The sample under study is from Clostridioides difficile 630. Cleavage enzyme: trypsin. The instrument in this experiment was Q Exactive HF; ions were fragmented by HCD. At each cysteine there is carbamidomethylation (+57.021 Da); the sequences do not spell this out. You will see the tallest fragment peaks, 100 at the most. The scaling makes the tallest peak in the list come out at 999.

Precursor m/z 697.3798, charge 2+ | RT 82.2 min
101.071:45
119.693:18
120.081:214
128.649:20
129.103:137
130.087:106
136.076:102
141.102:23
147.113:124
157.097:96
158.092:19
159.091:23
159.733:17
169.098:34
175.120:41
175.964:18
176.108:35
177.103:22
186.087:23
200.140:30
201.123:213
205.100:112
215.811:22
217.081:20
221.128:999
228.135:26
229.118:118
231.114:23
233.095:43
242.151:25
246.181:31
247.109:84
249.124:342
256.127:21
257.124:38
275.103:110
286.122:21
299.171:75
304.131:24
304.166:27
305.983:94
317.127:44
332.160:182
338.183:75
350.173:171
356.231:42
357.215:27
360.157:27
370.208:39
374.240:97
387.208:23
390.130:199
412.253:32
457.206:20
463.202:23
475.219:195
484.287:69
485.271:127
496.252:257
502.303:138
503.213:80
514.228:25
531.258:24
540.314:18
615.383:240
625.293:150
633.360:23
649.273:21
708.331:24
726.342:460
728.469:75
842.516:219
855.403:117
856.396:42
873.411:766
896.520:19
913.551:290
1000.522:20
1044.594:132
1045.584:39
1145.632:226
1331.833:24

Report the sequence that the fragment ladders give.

The 2+ precursor ion, m/z 697.3798, has neutral mass 1392.745 Da.

y ladder (C-terminus first), start = water + proton (19.018):
y1 147.113: +128.095 = K
y2 246.181: +99.068 = V
y3 374.240: +128.059 = Q
y4 502.303: +128.063 = Q
y5 615.383: +113.080 = L/I
y6 728.469: +113.086 = L/I
y7 842.516: +114.047 = N
y8 913.551: +71.035 = A
y9 1044.594: +131.043 = M
y10 1145.632: +101.038 = T
MH+ minus the last y ion: 248.12 = a gap, perhaps F + T

From a start of one proton (1.007), the b ions read from the N-terminal end:
b2 249.124: +248.117 = a gap, perhaps F + T
b3 350.173: +101.049 = T

The steps fix [gap 248.117]TMANLLQQVK, where a mass stands for residues that they leave open. Mass does not tell L from I, so L stands for either.

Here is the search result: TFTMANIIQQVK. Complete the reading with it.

TF weighs 248.116, for the gap of 248.117.
Calculated mass 1392.744 Da; observed 1392.745 Da.

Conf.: 0.99
Ion assignments: imm. Q at 101.071, imm. F at 120.081, y1-H2O at 129.103, y1-NH3 at 130.087, y1 at 147.113, int. AN-CO at 158.092, int. AN at 186.087, int. NI-CO at 200.140, int. TM-CO at 205.100, a2 at 221.128, int. NI at 228.135, b2-H2O at 231.114, int. TM at 233.095, int. IQ at 242.151, y2 at 246.181, b2 at 249.124, int. QQ at 257.124, int. TMA-H2O at 286.122, int. ANI at 299.171, int. TMA at 304.131, int. MAN at 317.127, b3-H2O at 332.160, b3 at 350.173, y3-H2O at 356.231, y3-NH3 at 357.215, int. IQQ at 370.208, y3 at 374.240, b4-H2O at 463.202, y4-H2O at 484.287, y4-NH3 at 485.271, y4 at 502.303, y5 at 615.383, b6-NH3 at 649.273, y6 at 728.469, y7 at 842.516, y8-NH3 at 896.520, y8 at 913.551, y9 at 1044.594, y10 at 1145.632
Likely co-fragmented peptide: QYDIFTEGTYR (2+), giving y1 at 175.120, y2 at 338.183, y4 at 496.252, y5 at 625.293, y6 at 726.342, y7 at 873.411